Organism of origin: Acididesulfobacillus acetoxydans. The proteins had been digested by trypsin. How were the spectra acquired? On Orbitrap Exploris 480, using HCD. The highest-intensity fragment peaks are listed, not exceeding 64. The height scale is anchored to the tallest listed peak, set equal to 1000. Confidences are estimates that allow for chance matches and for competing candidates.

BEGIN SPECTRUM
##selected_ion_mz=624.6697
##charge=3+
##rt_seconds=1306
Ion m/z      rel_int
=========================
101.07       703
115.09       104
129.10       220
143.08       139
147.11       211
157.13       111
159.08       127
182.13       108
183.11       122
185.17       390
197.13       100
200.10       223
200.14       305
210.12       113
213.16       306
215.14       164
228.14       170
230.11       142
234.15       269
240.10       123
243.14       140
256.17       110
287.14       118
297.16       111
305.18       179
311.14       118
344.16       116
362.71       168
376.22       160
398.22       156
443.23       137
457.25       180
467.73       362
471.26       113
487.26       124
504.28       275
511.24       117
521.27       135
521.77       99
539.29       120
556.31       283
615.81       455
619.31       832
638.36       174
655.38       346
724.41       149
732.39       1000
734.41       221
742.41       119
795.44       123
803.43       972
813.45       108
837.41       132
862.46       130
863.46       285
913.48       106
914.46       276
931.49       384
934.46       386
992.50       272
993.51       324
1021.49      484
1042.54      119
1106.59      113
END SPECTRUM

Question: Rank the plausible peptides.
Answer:
- VLTQNVSAQQALDQAASK (0.99)

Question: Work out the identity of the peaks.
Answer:
101.07 imm(Q)
115.09 internal AA-CO
129.10 y1-H2O
143.08 internal AA
147.11 y1
159.08 internal SA
185.17 a2
197.13 internal LT-H2O
200.10 internal AQ
213.16 b2
215.14 internal LT
230.11 internal TQ
234.15 y2
287.14 internal SAQ
305.18 y3
344.16 internal TQN
376.22 y4
443.23 internal TQNV
457.25 y9-H2O^2
487.26 y5-NH3
504.28 y5
521.27 y10-H2O^2
521.77 y10-NH3^2
539.29 b5-NH3
556.31 b5
619.31 y6
638.36 b6-NH3
655.38 b6
724.41 b7-H2O
732.39 y7
742.41 b7
795.44 b8-H2O
803.43 y8
813.45 b8
913.48 y9-H2O
914.46 y9-NH3
931.49 y9

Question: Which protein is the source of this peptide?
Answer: Bacterial extracellular solute-binding protein (DEACI_4041, A0A8S0W5J7), residues 412 to 429.

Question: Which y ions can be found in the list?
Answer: y1, y2, y3, y4, y5, y6, y7, y8 and y9.

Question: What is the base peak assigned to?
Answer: The ion y7 gives the peak at m/z 732.39; it corresponds to the last 7 residues (LDQAASK), charge 1+.